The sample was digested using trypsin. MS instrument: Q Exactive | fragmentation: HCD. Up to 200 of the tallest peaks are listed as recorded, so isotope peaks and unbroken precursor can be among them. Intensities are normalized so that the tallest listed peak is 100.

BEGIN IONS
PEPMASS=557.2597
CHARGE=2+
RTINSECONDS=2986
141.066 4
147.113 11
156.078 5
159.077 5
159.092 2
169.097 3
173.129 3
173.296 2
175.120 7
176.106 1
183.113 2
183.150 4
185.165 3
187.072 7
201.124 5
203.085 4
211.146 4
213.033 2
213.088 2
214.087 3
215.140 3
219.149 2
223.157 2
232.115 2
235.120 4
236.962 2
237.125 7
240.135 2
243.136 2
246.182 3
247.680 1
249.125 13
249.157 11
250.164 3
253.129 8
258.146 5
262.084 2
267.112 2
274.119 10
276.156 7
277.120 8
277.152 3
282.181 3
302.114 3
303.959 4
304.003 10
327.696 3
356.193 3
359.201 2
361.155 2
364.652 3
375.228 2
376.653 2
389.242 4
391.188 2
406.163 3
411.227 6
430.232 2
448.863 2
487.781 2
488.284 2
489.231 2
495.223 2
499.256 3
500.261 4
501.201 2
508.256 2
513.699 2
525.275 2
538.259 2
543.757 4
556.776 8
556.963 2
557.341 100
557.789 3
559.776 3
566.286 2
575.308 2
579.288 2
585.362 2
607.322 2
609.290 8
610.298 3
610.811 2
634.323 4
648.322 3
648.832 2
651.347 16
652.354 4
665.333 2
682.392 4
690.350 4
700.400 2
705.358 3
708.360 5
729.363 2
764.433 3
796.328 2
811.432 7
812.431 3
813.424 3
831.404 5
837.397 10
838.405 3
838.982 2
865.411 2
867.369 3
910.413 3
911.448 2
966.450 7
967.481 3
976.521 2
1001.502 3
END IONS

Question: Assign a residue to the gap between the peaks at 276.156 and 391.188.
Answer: With a residue mass of 115.027, aspartate (D) matches the gap of 115.032.

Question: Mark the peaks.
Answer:
147.113,y_1
249.125,a_2
258.146,y_2-H2O
276.156,y_2
277.120,b_2
391.188,y_3
406.163,b_3
538.259,y_4
609.290,y_5
610.298,y_5 isotope
690.350,y_6-H2O
708.360,y_6
837.397,y_7
838.405,y_7 isotope
966.450,y_8

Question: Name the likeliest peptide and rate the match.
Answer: FEEVAFDEK (prob. 0.99)

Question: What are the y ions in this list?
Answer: y1, y2, y3, y4, y5, y6, y7 and y8.

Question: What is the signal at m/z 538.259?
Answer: That peak, m/z 538.259, is y_4: the last 4 residues (FDEK), charge 1+.

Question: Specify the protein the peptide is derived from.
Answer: Protein disulfide-isomerase (P4HB, P05307), residues 379 to 387.

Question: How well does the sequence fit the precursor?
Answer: The calculated m/z is 557.2586, so the error is +2.0 ppm.